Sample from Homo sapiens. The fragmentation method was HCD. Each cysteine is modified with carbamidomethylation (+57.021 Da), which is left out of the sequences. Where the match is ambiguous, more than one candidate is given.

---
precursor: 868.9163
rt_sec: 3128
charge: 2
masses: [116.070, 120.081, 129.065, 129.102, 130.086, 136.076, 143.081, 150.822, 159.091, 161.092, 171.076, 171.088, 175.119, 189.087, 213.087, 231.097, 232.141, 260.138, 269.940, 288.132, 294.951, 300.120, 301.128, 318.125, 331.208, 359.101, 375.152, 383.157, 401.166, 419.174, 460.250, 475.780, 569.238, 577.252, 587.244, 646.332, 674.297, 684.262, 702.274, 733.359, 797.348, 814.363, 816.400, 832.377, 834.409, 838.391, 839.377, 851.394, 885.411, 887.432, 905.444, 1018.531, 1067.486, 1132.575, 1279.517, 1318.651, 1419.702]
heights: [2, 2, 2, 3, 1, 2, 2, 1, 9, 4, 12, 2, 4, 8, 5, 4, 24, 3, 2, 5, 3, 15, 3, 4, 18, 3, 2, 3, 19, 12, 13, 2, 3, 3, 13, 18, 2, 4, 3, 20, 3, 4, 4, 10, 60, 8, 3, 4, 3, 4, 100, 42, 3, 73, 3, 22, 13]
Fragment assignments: 175.119 y1 | 232.141 y2 | 331.208 y3 | 460.250 y4 | 646.332 y5 | 733.359 y6 | 834.409 y7 | 905.444 y8 | 1018.531 y9 | 1132.575 y10 | 1318.651 y11 | 1419.702 y12 | 189.087 b2 | 318.125 b3 | 419.174 b4 | 832.377 b7 | 816.400 y7-H2O | 887.432 y8-H2O | 171.076 b2-H2O | 300.120 b3-H2O | 401.166 b4-H2O | 587.244 b5-H2O | 702.274 b6-NH3 | 814.363 b7-H2O | 885.411 b8-H2O | 161.092 a2 | 213.087 internal TE-H2O | 231.097 internal TE | 260.138 internal TW-CO | 288.132 internal TW | 301.128 internal WN | 159.091 Imm-W
Candidate: STETWNLATSWEVGR 99%
Modified residues: none; Chemical formula: C76H113N21O26; Mass error: +0.9 ppm; From protein: Coiled-coil domain-containing protein 107 (CCDC107, Q8WV48); Protein positions: 233-247; Protein's organism: Homo sapiens; Neutral mass: 1735.818 Da; Order not shown by the fragments: S1-T2